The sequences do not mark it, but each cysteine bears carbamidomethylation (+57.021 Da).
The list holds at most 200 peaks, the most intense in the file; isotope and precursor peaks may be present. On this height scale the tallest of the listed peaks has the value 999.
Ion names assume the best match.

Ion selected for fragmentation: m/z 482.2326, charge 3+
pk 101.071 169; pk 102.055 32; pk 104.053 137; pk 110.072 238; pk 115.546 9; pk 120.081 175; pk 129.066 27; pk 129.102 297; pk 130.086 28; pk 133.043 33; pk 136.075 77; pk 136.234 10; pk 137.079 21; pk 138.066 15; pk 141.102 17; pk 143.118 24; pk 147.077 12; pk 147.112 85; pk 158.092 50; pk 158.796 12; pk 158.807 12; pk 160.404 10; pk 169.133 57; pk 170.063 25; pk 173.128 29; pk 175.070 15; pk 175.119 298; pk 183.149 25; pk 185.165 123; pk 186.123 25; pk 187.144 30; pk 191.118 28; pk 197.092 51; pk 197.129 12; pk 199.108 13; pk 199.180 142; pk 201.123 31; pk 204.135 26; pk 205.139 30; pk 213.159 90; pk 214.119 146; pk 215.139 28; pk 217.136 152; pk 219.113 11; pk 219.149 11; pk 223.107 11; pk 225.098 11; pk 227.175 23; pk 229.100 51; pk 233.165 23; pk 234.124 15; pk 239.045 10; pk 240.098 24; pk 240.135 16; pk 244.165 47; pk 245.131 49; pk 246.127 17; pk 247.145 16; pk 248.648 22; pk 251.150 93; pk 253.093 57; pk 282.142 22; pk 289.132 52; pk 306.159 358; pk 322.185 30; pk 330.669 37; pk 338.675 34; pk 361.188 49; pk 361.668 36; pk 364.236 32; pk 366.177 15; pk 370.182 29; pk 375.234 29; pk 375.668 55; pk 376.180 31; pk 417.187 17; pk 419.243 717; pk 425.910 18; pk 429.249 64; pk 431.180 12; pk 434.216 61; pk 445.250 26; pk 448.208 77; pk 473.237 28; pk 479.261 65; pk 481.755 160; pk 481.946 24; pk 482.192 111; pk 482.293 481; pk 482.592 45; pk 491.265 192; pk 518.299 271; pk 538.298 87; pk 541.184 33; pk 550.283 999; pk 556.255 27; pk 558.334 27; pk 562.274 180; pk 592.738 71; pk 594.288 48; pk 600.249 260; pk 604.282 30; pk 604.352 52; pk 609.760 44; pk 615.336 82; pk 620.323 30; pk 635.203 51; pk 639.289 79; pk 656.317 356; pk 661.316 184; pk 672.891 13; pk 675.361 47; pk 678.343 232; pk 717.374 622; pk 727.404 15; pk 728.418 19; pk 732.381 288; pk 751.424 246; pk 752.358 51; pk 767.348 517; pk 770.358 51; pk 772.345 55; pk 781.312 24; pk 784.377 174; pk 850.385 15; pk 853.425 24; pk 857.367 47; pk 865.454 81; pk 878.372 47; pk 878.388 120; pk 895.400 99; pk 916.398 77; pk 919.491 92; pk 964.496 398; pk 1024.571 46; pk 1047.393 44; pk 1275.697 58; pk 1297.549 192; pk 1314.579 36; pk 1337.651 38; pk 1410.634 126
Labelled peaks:
101.071 imm. Q
104.053 imm. M
110.072 imm. H
133.043 imm. C(cam)
158.092 y1-NH3
175.119 y1
199.180 a2
227.175 b2
240.135 b4^2
289.132 y2-NH3
306.159 y2
364.236 b3
366.177 internal LHD
375.668 b6-NH3^2
419.243 y3
448.208 b7^2
479.261 b4
541.184 internal HDCQ
550.283 y4
609.760 y9^2
639.289 b5
661.316 y5-NH3
678.343 y5
767.348 b6
878.388 b7-NH3
895.400 b7
1314.579 y10-NH3
Hits:
#1 LLHDCQQMLMR | secure, 99%
Mods: only the fixed ones; Elemental formula: C59H101N19O17S3; Share of listed intensity explained: 37%; Protein: Sterol regulatory element-binding protein 1 (SREBF1, P36956); Location: 1127-1137; Taxon: Homo sapiens; Residues the ladder does not order: none

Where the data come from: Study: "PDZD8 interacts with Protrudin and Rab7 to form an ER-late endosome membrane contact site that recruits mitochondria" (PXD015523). The sample is from Homo sapiens. Sample conditions: strain: HCT116; material: cells; treatment: DSP crosslinking; extract: immunoprecipitation, on-bead tryptic digest. Proteins were proteolysed with trypsin. Data acquired on Q Exactive Plus. Where isotope peaks gave a fragment's charge, it was converted to its singly charged m/z.